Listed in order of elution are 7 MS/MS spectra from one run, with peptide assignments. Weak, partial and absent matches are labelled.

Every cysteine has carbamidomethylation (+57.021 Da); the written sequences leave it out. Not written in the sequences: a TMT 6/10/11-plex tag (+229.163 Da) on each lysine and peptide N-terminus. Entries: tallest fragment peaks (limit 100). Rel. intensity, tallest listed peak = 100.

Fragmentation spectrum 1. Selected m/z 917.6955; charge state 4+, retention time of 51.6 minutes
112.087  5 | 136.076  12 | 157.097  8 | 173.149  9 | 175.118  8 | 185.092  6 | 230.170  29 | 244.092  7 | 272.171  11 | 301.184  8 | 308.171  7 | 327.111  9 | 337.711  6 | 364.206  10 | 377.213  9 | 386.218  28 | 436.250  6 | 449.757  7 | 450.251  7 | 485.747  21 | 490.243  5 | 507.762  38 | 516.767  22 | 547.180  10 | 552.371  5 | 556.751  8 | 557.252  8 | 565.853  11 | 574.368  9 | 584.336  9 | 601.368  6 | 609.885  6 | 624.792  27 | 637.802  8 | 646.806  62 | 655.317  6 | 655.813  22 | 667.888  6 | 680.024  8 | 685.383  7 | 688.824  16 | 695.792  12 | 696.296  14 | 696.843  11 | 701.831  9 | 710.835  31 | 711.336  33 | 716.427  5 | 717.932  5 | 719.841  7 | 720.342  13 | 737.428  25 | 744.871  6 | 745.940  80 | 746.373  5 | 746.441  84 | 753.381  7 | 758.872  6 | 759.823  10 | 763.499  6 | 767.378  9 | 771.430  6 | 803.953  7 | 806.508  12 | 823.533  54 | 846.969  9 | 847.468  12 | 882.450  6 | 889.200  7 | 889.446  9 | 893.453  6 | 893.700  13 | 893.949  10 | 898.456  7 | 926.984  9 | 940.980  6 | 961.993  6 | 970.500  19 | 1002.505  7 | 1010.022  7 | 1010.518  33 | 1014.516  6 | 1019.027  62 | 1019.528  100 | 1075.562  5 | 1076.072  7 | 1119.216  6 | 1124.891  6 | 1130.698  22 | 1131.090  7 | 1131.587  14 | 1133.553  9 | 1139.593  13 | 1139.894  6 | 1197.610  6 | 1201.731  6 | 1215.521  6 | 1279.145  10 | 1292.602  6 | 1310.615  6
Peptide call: TNRTS[Phospho]QDYDQLPSCSDGSQAPARPPKPR
Conf.: more likely than not
Competing matches: TNRT[Phospho]SQDYDQLPSCSDGSQAPARPPKPR (less likely)
The fragments leave the site open.
Assignments (top candidate): y(17)^2+i (1019.528), y(12)^2+i (746.441), y(12)^2 (745.940), y(17)^2 (1019.027), b(9)-H3PO4^2 (646.806), y(5) (823.533), b(7)-H3PO4^2 (507.762), y(17)-NH3^2 (1010.518), b(10)-H3PO4^2+i (711.336), b(10)-H3PO4^2 (710.835), cleaved tag (230.170), b(5)-H3PO4^2 (386.218), y(12)-NH3^2 (737.428), y(8)-NH3 (1130.698), y(16)^2 (970.500), b(9)^2+i (696.296), y(19)-NH3^2+i (1131.587), y(19)^2 (1139.593), immonium Y (136.076), b(9)^2 (695.792), y(14)^2+i (847.468), y(5)-NH3 (806.508), y(2) (272.171), y(8)-NH3^2 (565.853), b(10)^2 (759.823), int. PSCSD (547.180), y(14)^2 (846.969), y(8)^2 (574.368), b(3)-NH3 (584.336), y(15)^2 (926.984), b(11)-H3PO4^2 (767.378), y(1) (175.118), b(3)^2 (301.184), int. PS-CO (157.097), b(7)^2+i (557.252), b(7)^2 (556.751), y(18)^2+i (1076.072), y(19)-NH3^2 (1131.090), y(17)-H2O^2 (1010.022), b(6)-H3PO4^2 (450.251), int. QD (244.092), b(4)-NH3 (685.383), int. PS (185.092), b(5)-H3PO4 (771.430), b(7)-H3PO4 (1014.516), y(9)-NH3 (1201.731), b(9)-H3PO4 (1292.602), y(16)-NH3^2 (961.993), y(9)^2 (609.885), immonium R-NH3 (112.087), int. PPK (552.371), y(18)^2 (1075.562)

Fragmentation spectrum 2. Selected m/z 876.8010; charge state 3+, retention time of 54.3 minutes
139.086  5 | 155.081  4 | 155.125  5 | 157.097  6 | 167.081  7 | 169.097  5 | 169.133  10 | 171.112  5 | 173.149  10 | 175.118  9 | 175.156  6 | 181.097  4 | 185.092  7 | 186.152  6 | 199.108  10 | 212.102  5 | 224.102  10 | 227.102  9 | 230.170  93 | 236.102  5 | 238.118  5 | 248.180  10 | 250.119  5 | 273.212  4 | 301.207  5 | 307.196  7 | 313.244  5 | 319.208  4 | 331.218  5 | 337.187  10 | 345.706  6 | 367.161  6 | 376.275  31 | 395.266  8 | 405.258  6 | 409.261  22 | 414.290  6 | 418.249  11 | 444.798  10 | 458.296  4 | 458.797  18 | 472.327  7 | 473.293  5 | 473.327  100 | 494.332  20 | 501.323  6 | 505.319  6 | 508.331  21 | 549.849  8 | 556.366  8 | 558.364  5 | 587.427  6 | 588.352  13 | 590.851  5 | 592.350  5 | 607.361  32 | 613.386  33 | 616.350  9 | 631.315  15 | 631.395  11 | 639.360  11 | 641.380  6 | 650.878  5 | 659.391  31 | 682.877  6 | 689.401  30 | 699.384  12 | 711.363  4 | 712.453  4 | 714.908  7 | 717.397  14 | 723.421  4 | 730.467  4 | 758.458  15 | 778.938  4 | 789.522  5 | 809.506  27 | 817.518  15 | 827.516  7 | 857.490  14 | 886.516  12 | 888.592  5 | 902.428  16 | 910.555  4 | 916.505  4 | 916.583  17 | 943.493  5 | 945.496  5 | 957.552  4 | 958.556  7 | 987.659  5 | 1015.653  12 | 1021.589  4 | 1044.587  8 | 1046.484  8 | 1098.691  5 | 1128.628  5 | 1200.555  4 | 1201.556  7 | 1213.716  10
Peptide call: KTEVVM[Oxidation]N[Deamidated]SQQT[Phospho]PVGTPK
Conf.: more likely than not
Competing matches: KTEVVM[Oxidation]NSQQTPVGT[Phospho]PK at M+1 (less likely)
Assignments (top candidate): y(2) (473.327), cleaved tag (230.170), y(4)-H2O (613.386), y(1) (376.275), y(6)-H2O (809.506), b(3)^2 (409.261), b(5)^2 (508.331), b(4)^2 (458.797), b(4) (916.583), b(3) (817.518), b(5) (1015.653), y(4) (631.395), b(7)^2 (639.360), b(7)-CH4SO (1213.716), y(3)-H2O (556.366), y(4)-H2O^2 (307.196), y(6) (827.516), b(1) (587.427), b(8)^2 (682.877), y(6)-H2O^2 (405.258), a(4) (888.592), a(5) (987.659), a(3) (789.522), b(6)-CH4SO (1098.691), y(5)-H2O (712.453), y(7)-H3PO4 (910.555), y(5) (730.467)

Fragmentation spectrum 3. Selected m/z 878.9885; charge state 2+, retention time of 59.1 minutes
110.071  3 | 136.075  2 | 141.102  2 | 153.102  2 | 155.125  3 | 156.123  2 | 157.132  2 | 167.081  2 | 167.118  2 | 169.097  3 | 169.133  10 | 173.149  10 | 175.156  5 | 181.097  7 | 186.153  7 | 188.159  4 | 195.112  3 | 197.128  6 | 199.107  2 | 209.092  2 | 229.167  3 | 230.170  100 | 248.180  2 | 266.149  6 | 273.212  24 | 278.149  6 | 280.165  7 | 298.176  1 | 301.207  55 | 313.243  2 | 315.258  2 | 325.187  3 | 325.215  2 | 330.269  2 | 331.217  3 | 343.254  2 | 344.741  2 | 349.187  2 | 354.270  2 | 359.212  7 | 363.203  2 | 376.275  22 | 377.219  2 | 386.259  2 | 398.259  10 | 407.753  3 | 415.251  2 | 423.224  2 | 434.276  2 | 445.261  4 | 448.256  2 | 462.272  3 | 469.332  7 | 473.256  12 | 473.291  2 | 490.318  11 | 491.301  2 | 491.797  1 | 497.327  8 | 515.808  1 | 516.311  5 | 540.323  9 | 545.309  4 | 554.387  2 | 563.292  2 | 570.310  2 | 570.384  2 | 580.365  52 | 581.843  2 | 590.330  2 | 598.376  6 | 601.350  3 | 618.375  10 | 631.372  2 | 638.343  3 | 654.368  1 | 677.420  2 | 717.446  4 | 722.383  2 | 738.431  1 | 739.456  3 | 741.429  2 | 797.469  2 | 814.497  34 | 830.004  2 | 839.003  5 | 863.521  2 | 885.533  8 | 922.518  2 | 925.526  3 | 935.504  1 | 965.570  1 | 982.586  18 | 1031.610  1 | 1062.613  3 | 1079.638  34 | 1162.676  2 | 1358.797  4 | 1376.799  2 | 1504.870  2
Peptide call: APVT[Phospho]PPAPVQNK
Conf.: almost certain
Modifications: phosphorylation on T4
Intensity explained: 72%
Bonds covered: 11 of 11
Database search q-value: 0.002
Assignments: cleaved tag (230.170), b(1) (301.207), b(4)-H3PO4 (580.365), y(8) (1079.638), y(5) (814.497), a(1) (273.212), y(1) (376.275), y(7) (982.586), y(2) (490.318), b(2) (398.259), int. PV-CO (169.133), y(3) (618.375), y(8)^2 (540.323), b(3) (497.327), y(6) (885.533), a(3) (469.332), int. PPA (266.149), int. PV (197.128), y(4) (717.446), y(11)-H3PO4 (1358.797), int. PVQ (325.187), y(3)-NH3 (601.350), int. PP (195.112), int. PPAPV (462.272), y(8)-NH3 (1062.613), int. PA (169.097), y(9)-H3PO4 (1162.676), int. PPAPVQ (590.330), y(9)-H3PO4^2 (581.843), y(2)-NH3 (473.291), p-H3PO4^2 (830.004), y(10)-H3PO4^2 (631.372), int. PPAP (363.203), y(5)-NH3 (797.469), b(5)-H3PO4 (677.420), int. PA-CO (141.102), int. PP-CO (167.118), y(7)^2 (491.797)

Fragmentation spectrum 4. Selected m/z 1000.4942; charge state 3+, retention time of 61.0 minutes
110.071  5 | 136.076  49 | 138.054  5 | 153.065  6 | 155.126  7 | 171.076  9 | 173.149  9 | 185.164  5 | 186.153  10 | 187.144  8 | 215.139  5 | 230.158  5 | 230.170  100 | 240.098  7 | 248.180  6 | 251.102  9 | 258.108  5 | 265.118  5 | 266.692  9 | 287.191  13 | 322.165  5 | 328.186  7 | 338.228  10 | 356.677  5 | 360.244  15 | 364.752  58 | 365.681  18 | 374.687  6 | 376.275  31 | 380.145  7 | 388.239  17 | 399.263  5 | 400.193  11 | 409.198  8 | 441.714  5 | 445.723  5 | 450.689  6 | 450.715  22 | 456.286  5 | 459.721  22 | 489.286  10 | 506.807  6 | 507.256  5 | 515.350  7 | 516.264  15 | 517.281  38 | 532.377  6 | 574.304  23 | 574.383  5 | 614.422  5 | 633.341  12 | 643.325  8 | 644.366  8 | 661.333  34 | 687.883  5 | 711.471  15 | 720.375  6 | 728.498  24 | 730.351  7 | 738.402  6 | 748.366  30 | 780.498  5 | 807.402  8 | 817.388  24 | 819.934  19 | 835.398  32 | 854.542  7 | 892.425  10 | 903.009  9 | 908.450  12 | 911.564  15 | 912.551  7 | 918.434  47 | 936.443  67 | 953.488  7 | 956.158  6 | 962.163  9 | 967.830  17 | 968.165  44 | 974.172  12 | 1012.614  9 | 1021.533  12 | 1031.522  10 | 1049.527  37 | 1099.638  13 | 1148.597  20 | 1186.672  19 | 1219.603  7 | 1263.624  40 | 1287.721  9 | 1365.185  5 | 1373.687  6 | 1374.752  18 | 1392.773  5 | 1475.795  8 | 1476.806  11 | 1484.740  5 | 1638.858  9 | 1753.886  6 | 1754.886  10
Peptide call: GTEGSSSTLVDYTSTSSTGGS[Phospho]PVRK
Conf.: almost certain
Modifications: phosphorylation on S21
Intensity explained: 77%
Bonds covered: 14 of 24
Assignments: cleaved tag (230.170), b(8) (936.443), y(4)^2 (364.752), immonium Y (136.076), b(8)-H2O (918.434), p-H3PO4^3+i (968.165), b(11) (1263.624), b(3) (517.281), b(9) (1049.527), b(5) (661.333), b(7) (835.398), y(1) (376.275), b(6) (748.366), b(7)-H2O (817.388), y(4) (728.498), b(4) (574.304), b(10) (1148.597), y(14)-H3PO4^2 (819.934), y(10)-H3PO4 (1186.672), y(12)-H3PO4 (1374.752), b(2) (388.239), p-H3PO4^3 (967.830), a(2) (360.244), y(7)-H3PO4 (911.564), y(4)-NH3 (711.471), y(9)-H3PO4 (1099.638), b(1) (287.191), a(9) (1021.533), a(8) (908.450), a(5) (633.341), y(13)-H3PO4+i (1476.806), b(9)-H2O (1031.522), y(15)-H3PO4+i (1754.886), a(3) (489.286), y(14)-H3PO4 (1638.858), y(2)^2 (266.692), y(11)-H3PO4 (1287.721), y(8)-H3PO4 (1012.614), a(7) (807.402), y(13)-H3PO4 (1475.795), y(11)-H3PO4^2 (644.366), b(5)-H2O (643.325), int. TL-CO (187.144), y(2)-NH3 (515.350), int. DYT (380.145), b(6)-H2O (730.351), int. LVD (328.186), y(6)-H3PO4 (854.542), y(13)-H3PO4^2 (738.402), y(8)-H3PO4^2 (506.807), a(6) (720.375), y(15)-H3PO4 (1753.886), y(2) (532.377), y(12)-H3PO4^2 (687.883), int. YT (265.118), y(7)-H3PO4^2 (456.286), y(3)-NH3 (614.422), y(5)-H3PO4^2 (399.263), int. TL (215.139)

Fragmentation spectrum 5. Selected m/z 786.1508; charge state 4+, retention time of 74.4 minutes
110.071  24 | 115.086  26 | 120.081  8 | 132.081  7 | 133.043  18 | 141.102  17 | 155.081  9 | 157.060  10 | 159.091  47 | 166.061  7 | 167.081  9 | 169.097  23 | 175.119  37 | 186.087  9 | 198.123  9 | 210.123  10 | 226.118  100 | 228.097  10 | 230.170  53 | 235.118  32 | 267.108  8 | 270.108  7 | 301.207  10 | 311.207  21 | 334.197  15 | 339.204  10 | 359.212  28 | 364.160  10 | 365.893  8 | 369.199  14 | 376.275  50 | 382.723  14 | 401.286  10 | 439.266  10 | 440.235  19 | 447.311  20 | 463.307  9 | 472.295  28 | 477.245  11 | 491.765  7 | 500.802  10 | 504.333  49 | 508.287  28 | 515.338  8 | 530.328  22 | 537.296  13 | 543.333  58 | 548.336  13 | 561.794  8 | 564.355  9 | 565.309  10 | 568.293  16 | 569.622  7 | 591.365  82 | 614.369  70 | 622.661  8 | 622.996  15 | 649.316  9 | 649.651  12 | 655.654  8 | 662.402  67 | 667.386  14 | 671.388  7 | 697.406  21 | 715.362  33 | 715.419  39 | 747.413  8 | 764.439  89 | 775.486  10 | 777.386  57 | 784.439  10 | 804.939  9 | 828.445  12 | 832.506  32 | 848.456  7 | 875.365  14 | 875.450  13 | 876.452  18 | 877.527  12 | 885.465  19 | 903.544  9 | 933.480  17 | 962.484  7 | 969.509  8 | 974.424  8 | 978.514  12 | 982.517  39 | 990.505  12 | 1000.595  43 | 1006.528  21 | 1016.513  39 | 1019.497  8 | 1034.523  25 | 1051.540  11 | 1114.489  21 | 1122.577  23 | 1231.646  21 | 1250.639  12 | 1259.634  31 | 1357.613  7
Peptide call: not identified

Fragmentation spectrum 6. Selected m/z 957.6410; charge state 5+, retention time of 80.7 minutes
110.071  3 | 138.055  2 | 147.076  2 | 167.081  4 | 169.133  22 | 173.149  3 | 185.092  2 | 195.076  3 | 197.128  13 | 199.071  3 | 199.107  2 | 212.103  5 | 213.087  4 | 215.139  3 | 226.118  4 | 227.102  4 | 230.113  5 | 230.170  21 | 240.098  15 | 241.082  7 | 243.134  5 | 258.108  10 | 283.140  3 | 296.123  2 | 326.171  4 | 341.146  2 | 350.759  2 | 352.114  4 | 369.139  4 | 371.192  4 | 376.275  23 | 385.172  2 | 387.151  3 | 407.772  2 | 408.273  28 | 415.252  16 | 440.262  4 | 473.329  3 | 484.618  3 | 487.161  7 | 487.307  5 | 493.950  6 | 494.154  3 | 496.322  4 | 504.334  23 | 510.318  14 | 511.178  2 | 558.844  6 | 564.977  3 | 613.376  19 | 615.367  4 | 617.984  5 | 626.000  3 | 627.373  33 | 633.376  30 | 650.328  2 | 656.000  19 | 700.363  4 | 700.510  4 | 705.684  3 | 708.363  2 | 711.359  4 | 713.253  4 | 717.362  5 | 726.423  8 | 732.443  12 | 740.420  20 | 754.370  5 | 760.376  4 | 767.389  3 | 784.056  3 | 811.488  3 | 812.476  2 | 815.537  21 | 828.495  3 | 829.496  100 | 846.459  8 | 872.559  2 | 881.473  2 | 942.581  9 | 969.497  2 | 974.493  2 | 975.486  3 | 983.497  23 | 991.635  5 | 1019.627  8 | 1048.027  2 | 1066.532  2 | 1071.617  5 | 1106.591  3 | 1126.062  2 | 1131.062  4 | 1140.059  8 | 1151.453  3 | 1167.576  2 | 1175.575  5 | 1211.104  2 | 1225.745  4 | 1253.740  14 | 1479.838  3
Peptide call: LKN[Deamidated]GFPHPEPDCNPS[Phospho]EAAS[Phospho]EESNSEIEQEIPVEQK
Conf.: highly likely
Modifications: deamidation on N3, phosphorylation on S15 and phosphorylation on S19
Intensity explained: 78%
Bonds covered: 17 of 34
Assignments: y(5) (829.496), b(7)^2 (627.373), y(3) (633.376), b(3)^2 (408.273), y(1) (376.275), y(2) (504.334), b(13)^2 (983.497), int. PV-CO (169.133), b(3) (815.537), cleaved tag (230.170), b(9)^2 (740.420), b(13)^3 (656.000), y(5)^2 (415.252), int. EQ-H2O (240.098), b(5)^2 (510.318), b(7) (1253.740), int. PV (197.128), y(4) (732.443), int. EQ (258.108), y(6) (942.581), b(5) (1019.627), b(11)^2 (846.459), int. PDCN (487.161), b(6)^2 (558.844), b(9)^3 (493.950), y(2)-NH3 (487.307), int. EI (243.134), int. NP (212.103), y(7) (1071.617), a(5) (991.635), b(12)^3 (617.984), int. EQ-CO (230.113), int. PVE (326.171), b(2) (700.510), int. EQE-H2O (369.139), int. IEQ (371.192), b(16)-H3PO4^2 (1131.062), a(7) (1225.745), int. PEPDCN (713.253), int. PE (227.102), int. PD (213.087), y(3)-H2O (615.367), int. EI-CO (215.139), immonium H (110.071), b(9) (1479.838), int. EQE (387.151), y(5)-H2O (811.488), int. PD-CO (185.092), y(5)-NH3 (812.476), int. PE-CO (199.107), b(4) (872.559), b(15)-H3PO4^2 (1066.532), b(13)-H2O^2 (974.493), b(2)^2 (350.759)

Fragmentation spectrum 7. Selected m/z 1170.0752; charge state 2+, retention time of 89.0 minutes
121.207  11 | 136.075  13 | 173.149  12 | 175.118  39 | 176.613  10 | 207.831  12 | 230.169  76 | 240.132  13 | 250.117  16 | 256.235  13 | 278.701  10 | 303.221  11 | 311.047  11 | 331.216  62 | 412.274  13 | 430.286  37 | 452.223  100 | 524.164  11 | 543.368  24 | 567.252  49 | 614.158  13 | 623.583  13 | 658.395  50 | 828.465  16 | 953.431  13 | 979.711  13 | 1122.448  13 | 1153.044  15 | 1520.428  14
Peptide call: TVLDT[Phospho]SYALIGETVN[Deamidated]NYR
Conf.: highly likely
Modifications: phosphorylation on T5 and deamidation on N15
Intensity explained: 72%
Bonds covered: 8 of 17
Assignments: y(3) (452.223), cleaved tag (230.169), b(1) (331.216), b(4) (658.395), y(4) (567.252), y(1) (175.118), b(2) (430.286), b(3) (543.368), b(6)-H3PO4 (828.465), y(8) (953.431), immonium Y (136.075), b(2)-H2O (412.274), a(1) (303.221)

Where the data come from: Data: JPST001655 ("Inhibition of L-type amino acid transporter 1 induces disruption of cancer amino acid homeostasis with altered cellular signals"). Sample from Homo sapiens. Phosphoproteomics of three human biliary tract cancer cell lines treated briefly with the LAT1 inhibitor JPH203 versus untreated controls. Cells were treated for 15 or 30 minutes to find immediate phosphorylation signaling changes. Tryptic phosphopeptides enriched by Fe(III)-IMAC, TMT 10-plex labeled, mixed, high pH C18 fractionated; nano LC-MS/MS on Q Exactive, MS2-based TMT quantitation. Sample conditions: material: biliary tract cancer cells; strain: KKU-100; time: 15 min; extract: Fe(III)-IMAC phosphopeptide enrichment. Digestion was done with trypsin. Which instrument? Q Exactive.